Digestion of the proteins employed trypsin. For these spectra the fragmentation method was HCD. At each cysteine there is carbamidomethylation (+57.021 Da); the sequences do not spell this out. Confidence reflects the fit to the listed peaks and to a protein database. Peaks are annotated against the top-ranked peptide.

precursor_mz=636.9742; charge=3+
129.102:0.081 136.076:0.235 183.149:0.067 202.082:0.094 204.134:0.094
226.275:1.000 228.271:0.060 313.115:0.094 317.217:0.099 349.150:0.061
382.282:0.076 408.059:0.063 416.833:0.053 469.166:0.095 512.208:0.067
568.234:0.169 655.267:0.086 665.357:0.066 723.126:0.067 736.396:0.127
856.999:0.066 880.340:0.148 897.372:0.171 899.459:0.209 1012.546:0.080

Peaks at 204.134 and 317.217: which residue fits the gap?
The spacing of 113.083 matches leucine or isoleucine (L/I), whose residue mass is 113.084.

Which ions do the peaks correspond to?
129.102 is y1-H2O, 136.076 is imm Y, 202.082 is int SN, 204.134 is y2, 317.217 is y3, 349.150 is int YAN, 469.166 is b4, 568.234 is b5, 655.267 is b6, 665.357 is y6, 736.396 is y7, 880.340 is b8-NH3, 897.372 is b8, 899.459 is y8, 1012.546 is y9

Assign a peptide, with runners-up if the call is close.
DHSEVSNQLYANYAIGK
Estimated confidence: very high

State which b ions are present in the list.
b4, b5, b6 and b8.

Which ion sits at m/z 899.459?
m/z 899.459: y8, the last 8 residues (YANYAIGK), charge 1+.

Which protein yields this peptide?
Vacuolar proton pump subunit B (CHLRE_02g076350v5, A8IA45, Chlamydomonas reinhardtii), residues 408 to 424.